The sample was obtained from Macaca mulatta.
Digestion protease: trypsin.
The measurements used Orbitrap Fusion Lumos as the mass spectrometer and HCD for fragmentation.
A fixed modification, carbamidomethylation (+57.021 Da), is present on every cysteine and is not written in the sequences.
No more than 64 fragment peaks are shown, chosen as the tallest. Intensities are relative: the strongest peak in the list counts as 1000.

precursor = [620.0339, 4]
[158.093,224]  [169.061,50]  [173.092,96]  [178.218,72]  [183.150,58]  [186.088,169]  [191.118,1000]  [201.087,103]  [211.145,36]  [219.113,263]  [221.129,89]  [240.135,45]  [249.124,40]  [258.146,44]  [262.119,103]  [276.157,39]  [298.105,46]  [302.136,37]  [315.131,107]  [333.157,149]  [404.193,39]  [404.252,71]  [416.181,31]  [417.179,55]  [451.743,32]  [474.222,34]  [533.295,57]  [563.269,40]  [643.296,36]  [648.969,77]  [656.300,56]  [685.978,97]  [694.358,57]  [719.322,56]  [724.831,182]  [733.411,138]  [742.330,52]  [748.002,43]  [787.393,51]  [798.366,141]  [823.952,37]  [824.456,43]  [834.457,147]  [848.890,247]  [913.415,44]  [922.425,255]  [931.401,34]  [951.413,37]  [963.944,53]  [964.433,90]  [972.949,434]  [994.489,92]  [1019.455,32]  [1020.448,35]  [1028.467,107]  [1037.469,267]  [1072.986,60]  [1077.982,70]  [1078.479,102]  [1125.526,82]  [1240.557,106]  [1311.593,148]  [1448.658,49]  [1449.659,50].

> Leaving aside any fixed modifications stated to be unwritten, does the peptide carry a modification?
No.

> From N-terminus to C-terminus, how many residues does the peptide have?
It has 21 residues.

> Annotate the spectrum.
y2 +EK = 276.16, y3 +K = 404.25, y4 +E = 533.30, y6 +LS = 733.41, y7 +T = 834.46, y8 +C = 994.49, y9 +M = 1125.53, y9 2+ = 563.27, y10 +D = 1240.56, y11 +A = 1311.59, y11 2+ = 656.30, y12 +H = 1448.66, y12 2+ = 724.83, y13 2+ +F = 798.37, y14 2+ +T = 848.89, y15 2+ +F = 922.43, y16 2+ +T = 972.95, y16 3+ = 648.97, y17 2+ +E = 1037.47, y18 2+ +A = 1072.99, b2 +AF = 219.11, b3 +N = 333.16, b4 +A = 404.19, y2-H2O = 258.15, y15-H2O 2+ = 913.42, y16-H2O 2+ = 963.94, y16-NH3 2+ = 964.43, y17-H2O 2+ = 1028.47, a2 = 191.12, internal NA-CO = 158.09, internal AE-CO = 173.09, internal NA = 186.09, internal AE = 201.09, internal TF-CO = 221.13, internal TF = 249.12, internal FN = 262.12, internal AET = 302.14, internal NAE = 315.13, internal NAET = 416.18, internal SEKE = 474.22, y12 isotope = 1449.66

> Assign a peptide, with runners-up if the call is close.
AFNAETFTFHADMCTLSEKEK, probability 99%

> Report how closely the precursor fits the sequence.
Theory gives m/z 620.0333; the error is then +1.0 ppm.

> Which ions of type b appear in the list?
b2, b3 and b4.

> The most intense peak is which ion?
The ion observed at m/z 191.118 is a2. It represents the first 2 residues (AF), charge 1+, minus CO.

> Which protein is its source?
Albumin (ALB, Q28522), residues 517 to 537 (shared; other genes: 1).